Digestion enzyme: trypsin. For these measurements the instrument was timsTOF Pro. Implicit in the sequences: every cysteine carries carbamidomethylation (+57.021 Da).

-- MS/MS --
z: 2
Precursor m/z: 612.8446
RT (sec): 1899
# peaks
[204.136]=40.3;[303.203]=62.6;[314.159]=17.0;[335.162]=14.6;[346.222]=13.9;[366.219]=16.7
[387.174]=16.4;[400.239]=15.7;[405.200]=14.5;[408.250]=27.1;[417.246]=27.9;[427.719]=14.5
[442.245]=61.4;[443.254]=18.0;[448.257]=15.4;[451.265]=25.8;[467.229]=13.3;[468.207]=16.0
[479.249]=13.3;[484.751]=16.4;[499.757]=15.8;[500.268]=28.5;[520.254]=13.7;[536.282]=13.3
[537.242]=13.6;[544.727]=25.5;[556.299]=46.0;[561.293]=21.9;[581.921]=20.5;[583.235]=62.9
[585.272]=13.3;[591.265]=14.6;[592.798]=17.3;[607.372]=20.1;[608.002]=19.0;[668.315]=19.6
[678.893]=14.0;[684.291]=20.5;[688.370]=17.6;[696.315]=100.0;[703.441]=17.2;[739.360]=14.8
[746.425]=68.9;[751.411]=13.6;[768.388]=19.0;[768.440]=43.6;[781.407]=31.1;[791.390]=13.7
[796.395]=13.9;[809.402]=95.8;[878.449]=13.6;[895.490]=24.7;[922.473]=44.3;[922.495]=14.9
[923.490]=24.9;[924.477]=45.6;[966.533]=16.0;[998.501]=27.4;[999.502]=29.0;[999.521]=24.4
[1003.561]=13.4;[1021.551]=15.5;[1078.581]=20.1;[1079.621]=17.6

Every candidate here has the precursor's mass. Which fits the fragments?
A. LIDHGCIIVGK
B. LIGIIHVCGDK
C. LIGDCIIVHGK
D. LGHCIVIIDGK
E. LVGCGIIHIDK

The answer is A.

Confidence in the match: near certain, 99%
Labelled peaks: {"y2": 204.136, "y3": 303.203, "b7++": 405.200, "y8++": 442.245, "y9++": 499.757, "b5": 536.282, "y10++": 556.299, "a6": 668.315, "b6": 696.315, "y7": 746.425, "a7": 781.407, "b7-H2O": 791.390, "b7": 809.402, "b8": 922.473, "y9": 998.501, "y9 iso1": 999.502, "b9": 1021.551, "b10": 1078.581}